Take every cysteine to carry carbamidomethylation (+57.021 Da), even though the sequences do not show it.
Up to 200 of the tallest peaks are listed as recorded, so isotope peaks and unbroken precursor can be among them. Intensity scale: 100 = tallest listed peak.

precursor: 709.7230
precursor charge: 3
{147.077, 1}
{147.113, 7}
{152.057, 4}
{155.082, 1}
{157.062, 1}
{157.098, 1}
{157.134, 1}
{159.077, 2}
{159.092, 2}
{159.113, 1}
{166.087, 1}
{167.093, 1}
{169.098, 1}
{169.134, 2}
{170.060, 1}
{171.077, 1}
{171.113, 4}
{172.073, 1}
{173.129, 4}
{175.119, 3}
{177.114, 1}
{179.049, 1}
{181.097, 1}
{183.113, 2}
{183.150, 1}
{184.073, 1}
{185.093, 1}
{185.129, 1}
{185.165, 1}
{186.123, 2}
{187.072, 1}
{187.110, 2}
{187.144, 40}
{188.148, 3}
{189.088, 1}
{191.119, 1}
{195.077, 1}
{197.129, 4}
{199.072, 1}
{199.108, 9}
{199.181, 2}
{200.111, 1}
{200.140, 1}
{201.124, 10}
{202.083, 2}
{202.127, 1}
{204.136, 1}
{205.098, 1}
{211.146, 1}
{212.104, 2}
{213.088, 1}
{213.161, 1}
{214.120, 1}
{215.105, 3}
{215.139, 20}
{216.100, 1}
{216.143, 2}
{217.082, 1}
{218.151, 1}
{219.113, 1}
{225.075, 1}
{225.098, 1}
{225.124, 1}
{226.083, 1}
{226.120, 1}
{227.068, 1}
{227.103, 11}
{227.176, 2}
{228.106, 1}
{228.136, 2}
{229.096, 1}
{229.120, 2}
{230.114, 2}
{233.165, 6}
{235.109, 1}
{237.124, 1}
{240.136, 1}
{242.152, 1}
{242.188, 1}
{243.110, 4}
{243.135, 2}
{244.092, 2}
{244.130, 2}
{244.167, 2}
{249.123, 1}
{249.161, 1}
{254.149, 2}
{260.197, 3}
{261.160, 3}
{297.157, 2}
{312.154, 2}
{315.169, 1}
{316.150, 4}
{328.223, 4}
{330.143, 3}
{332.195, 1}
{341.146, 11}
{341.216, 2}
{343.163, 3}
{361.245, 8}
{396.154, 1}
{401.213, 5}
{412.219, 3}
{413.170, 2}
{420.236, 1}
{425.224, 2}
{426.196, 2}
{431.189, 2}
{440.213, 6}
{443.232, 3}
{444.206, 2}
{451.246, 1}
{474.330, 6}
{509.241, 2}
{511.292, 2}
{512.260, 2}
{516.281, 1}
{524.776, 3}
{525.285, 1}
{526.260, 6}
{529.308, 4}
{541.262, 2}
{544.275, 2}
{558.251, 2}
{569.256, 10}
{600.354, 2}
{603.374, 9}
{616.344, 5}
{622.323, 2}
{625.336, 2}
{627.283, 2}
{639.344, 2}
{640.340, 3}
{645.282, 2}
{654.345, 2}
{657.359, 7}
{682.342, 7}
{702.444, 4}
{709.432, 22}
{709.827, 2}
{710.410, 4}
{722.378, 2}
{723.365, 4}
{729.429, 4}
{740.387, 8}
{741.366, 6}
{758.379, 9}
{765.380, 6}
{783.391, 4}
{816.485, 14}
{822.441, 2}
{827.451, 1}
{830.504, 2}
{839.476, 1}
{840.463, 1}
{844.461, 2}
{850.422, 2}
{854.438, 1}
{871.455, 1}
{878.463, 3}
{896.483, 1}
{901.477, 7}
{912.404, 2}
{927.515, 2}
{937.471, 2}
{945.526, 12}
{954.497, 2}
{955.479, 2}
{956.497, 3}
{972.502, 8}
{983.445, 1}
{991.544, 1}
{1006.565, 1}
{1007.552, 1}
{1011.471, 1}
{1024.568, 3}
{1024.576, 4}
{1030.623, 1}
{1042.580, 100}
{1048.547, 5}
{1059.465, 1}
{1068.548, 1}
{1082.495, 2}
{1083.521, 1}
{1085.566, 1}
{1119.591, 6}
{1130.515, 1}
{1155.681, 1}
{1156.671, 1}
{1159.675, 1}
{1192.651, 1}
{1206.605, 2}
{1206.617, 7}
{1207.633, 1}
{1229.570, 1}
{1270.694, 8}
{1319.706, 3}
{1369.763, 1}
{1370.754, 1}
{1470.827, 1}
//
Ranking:
#1 TILSNQTVDIPENVEITLK, near certain
Mods: none; Molecular formula: C93H159N23O33; Monoisotopic mass: 2126.1471 Da; Precursor mass error: +0.0 ppm; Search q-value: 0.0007; Stretches of unproven order: T1-I2, S4-Q6
Fragment matches: 147.11 [y1]; 173.13 [internal LS-CO]; 183.11 [internal LS-H2O]; 183.15 [internal IP-CO]; 184.07 [internal SN-H2O]; 186.12 [internal NV-CO]; 187.11 [internal VD-CO]; 187.14 [a2]; 188.15 [a2 isotope]; 197.13 [b2-H2O]; 199.11 [internal PE-CO]; 199.18 [internal IL-CO]; 200.11 [internal PE-CO isotope]; 201.12 [internal LS]; 202.08 [internal SN]; 202.13 [internal LS isotope]; 211.15 [internal IP]; 212.10 [internal QT-H2O]; 214.12 [internal NV]; 215.11 [internal VD]; 215.14 [b2]; 216.10 [internal EN-CO]; 216.14 [b2 isotope]; 225.12 [internal EI-H2O]; 226.08 [internal EN-H2O]; 227.10 [internal PE]; 227.18 [internal IL]; 228.11 [internal PE isotope]; 229.12 [internal DI]; 230.11 [internal QT]; 242.19 [y2-H2O]; 243.11 [internal NQ]; 243.14 [internal EI]; 244.09 [internal EN]; 260.20 [y2]; 297.16 [internal LSN-H2O]; 315.17 [internal LSN]; 316.15 [internal TVD]; 328.22 [b3]; 330.14 [internal SNQ]; 341.15 [internal PEN]; 343.16 [internal ENV]; 361.25 [y3]; 431.19 [internal SNQT]; 440.21 [internal PENV]; 444.21 [internal QTVD]; 474.33 [y4]; 511.29 [b5-H2O]; 569.26 [internal PENVE]; 603.37 [y5]; 639.34 [b6-H2O]; 657.36 [b6]; 682.34 [internal PENVEI]; 702.44 [y6]; 816.49 [y7]; 927.52 [y8-H2O]; 945.53 [y8]; 954.50 [b9-H2O]; 955.48 [b9-NH3]; 972.50 [b9]; 1024.57 [y9-H2O]; 1042.58 [y9]; 1270.69 [y11]; 1369.76 [y12]

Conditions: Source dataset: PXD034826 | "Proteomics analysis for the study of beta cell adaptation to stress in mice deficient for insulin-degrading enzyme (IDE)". Organism: Mus musculus. Islets (~100 per mouse) lysed in RIPA, ethanol-precipitated, reduced/alkylated (TCEP/CAA), trypsin digested; nanoLC on 50 cm C18 column, 180 min gradient, Q Exactive Plus, top-10 data-dependent HCD, triplicate injections. Sample details: strain: NOD; material: pancreatic islets. The digestion used trypsin. Peaks come from MaxQuant's processed lists, in which most multiply charged fragments are given as 1+.